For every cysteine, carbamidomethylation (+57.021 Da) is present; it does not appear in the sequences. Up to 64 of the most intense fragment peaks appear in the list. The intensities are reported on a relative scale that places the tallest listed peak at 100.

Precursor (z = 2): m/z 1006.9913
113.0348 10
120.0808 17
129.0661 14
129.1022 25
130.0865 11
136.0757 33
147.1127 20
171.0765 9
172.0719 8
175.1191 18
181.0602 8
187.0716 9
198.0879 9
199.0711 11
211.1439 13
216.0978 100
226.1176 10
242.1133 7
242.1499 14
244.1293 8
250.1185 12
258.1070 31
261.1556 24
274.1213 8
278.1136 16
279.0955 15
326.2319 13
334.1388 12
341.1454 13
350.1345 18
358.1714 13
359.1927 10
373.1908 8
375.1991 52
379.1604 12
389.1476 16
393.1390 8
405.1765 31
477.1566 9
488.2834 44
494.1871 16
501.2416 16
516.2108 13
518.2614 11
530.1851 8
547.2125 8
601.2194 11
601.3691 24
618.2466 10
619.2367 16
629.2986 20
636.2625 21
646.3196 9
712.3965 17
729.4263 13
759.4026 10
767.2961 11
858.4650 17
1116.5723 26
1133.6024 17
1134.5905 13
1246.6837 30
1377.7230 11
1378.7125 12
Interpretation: TNYDAAMIQFEQLLNNK
Confidence in the match: confident, 99%
Could also be: none in contention
Precursor mass error: +0.4 ppm
Fragment ions: [(147.11, "y1"), (261.16, "y2"), (375.20, "y3"), (488.28, "y4"), (601.37, "y5"), (729.43, "y6"), (858.47, "y7"), (1133.60, "y9"), (1246.68, "y10"), (1377.72, "y11"), (216.10, "b2"), (379.16, "b3"), (494.19, "b4"), (636.26, "b6"), (767.30, "b7"), (129.10, "y1-H2O"), (130.09, "y1-NH3"), (244.13, "y2-NH3"), (358.17, "y3-NH3"), (712.40, "y6-NH3"), (1116.57, "y9-NH3"), (198.09, "b2-H2O"), (199.07, "b2-NH3"), (477.16, "b4-NH3"), (547.21, "b5-H2O"), (618.25, "b6-H2O"), (619.24, "b6-NH3"), (187.07, "internal DA"), (242.15, "internal IQ"), (250.12, "internal NY-CO"), (258.11, "internal EQ"), (274.12, "internal AAM"), (278.11, "internal NY"), (279.10, "internal YD"), (350.13, "internal YDA"), (373.19, "internal MIQ"), (389.15, "internal DAAM"), (393.14, "internal NYD"), (405.18, "internal QFE"), (518.26, "internal IQFE"), (120.08, "imm F"), (136.08, "imm Y")]

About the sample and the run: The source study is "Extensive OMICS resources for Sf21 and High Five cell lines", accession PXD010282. Organisms in this study: Spodoptera frugiperda and Trichoplusia ni. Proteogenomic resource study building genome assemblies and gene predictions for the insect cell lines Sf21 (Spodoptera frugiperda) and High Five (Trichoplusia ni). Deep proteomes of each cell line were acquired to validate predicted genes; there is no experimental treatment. Experimental condition: strain: Sf21; material: cells; extract: tryptic peptides, high pH reversed-phase prefractionated; method: MaxQuant Andromeda peak list, HCD FTMS. The protease here was trypsin. Multiply charged fragments may be listed at their singly charged m/z, since the data were charge-deconvoluted.